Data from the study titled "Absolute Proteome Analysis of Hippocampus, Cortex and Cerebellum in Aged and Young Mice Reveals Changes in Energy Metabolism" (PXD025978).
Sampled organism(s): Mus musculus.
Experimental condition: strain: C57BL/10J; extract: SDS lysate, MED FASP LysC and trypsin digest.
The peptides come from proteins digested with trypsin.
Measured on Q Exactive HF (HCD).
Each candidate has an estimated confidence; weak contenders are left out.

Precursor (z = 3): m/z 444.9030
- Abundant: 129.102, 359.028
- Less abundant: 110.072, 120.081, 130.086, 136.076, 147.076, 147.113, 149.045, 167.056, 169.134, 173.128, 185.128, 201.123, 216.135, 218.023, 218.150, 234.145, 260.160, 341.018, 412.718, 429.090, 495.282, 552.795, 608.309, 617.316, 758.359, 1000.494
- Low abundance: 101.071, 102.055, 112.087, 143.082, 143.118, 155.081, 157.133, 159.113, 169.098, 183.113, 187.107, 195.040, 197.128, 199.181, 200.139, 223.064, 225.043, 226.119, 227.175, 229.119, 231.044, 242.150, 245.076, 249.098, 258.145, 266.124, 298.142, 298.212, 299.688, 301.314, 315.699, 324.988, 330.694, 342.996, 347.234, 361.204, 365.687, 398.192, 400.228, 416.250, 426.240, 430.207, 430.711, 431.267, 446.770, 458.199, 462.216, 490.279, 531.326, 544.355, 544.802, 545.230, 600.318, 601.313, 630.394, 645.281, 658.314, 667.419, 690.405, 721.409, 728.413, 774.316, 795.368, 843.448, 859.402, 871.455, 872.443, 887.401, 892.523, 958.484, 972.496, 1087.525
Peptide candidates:
1) VEDMQRNILSK: almost certain, 99%
Modified residues: none | Molecular formula: C55H97N17O19S | Calculated monoisotopic mass: 1331.6867 Da | Error: +0.3 ppm | Explained intensity: 25% | Cleavages seen: 5 of 10 | Protein's organism: Mus musculus | Observed mass: 1331.687 Da | Order not shown by the fragments: M4-L9
Ion assignments: 147.11 [y1+], 234.15 [y2+], 495.28 [y8++], 552.80 [y9++], 617.32 [y10++], 229.12 [b2+], 129.10 [y1-H2O+], 130.09 [y1-NH3+], 216.14 [y2-H2O+], 608.31 [y10-H2O++], 201.12 [a2+], 101.07 [imm. Q], 102.06 [imm. E], 112.09 [imm. R-NH3]